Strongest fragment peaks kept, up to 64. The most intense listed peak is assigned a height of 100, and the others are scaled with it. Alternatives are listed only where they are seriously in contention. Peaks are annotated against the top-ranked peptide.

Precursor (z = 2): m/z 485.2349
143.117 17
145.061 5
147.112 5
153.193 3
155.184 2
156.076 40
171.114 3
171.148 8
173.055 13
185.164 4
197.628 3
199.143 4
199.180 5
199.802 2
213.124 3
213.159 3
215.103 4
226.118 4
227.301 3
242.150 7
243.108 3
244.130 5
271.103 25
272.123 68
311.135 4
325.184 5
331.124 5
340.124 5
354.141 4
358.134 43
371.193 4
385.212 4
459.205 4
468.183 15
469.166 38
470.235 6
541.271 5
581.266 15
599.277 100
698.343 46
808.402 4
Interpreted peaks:
  599.277 y5
  272.123 b3
  698.343 y6
  358.134 y3
  156.076 y1
  469.166 y4-NH3
  271.103 y2
  581.266 y5-H2O
  468.183 y4-H2O
  173.055 b2
  171.148 int VV-CO
  242.150 int LQ
  331.124 int QSD
  340.124 y3-H2O
  244.130 a3
  145.061 a2
  199.143 int VV
  185.164 int VL-CO
  371.193 b4
  215.103 int DV
  213.159 int VL
Top candidate: GDVVLQSDH - firm
Modified residues: none; Molecular formula: C40H64N12O16; Explained intensity: 83%; Bond coverage: 6 of 8; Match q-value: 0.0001; Source protein: Unconventional myosin-Ic (MYO1C, O00159); Location: 990-998; Neutral mass: 968.455 Da; Order not shown by the fragments: G1-D2, L5-Q6

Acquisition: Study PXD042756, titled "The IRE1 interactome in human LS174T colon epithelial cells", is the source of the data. The sample comes from Homo sapiens. Sample details: strain: LS174T; material: colon epithelial cell line. Proteolytic enzyme: trypsin. The mass spectrometer was Q Exactive. Fragment m/z values are singly charged equivalents where a charge could be assigned, and as recorded otherwise.